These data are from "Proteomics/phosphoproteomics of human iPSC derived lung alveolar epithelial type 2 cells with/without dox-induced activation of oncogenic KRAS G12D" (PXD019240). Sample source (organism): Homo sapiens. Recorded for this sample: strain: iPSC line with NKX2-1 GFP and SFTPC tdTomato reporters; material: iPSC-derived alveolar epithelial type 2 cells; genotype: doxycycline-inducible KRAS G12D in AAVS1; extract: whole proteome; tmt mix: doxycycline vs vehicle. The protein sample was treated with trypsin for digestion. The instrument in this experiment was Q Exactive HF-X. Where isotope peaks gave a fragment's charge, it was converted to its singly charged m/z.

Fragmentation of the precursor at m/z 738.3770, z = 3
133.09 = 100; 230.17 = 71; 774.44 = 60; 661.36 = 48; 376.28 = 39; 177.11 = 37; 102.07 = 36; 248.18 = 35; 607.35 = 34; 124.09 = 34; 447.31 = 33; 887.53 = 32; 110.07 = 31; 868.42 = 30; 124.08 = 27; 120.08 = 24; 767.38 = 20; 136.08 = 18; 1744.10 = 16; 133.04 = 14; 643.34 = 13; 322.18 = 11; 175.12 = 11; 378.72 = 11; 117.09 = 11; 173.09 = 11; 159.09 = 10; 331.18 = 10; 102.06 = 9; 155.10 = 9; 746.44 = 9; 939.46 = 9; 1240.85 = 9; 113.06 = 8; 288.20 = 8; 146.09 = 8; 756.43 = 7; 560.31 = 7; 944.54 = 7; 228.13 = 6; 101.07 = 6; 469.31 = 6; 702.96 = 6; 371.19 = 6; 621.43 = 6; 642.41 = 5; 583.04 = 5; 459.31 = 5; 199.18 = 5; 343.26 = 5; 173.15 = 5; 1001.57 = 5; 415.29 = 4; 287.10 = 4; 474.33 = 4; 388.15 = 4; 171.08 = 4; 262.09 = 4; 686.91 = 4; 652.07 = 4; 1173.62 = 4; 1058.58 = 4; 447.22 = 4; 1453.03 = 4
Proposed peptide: (+229.16)-GC(+57.02)ITIIGGGDTATC(+57.02)C(+57.02)AK(+229.16) 0.99
Modified residues: a TMT 6/10/11-plex tag on the N-terminus, carbamidomethylation on C2, carbamidomethylation on C14, carbamidomethylation on C15 and a TMT 6/10/11-plex tag on K17; Chemical formula: C85[13C]8H159N23[15N]2O30S3; Explained intensity: 45%; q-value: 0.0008; From protein: Phosphoglycerate kinase 1 (PGK1, P00558); Position in protein: 366-382; Protein's organism: Homo sapiens; Measured neutral mass: 2212.109 Da; Residues whose order the peaks leave open: G1-C2
Peaks accounted for:
- imm. C(cam), 133.04
- int IGG, 228.13
- cleaved tag, 230.17
- int GGGD, 287.10
- y1, 376.28
- b2, 447.22
- y2, 447.31
- b3, 560.31
- y3, 607.35
- b4-H2O, 643.34
- b4, 661.36
- a5, 746.44
- b5-H2O, 756.43
- y4, 767.38
- b5, 774.44
- y5, 868.42
- b6, 887.53
- y6, 939.46
- b7, 944.54
- b8, 1001.57
- b9, 1058.58
- b10, 1173.62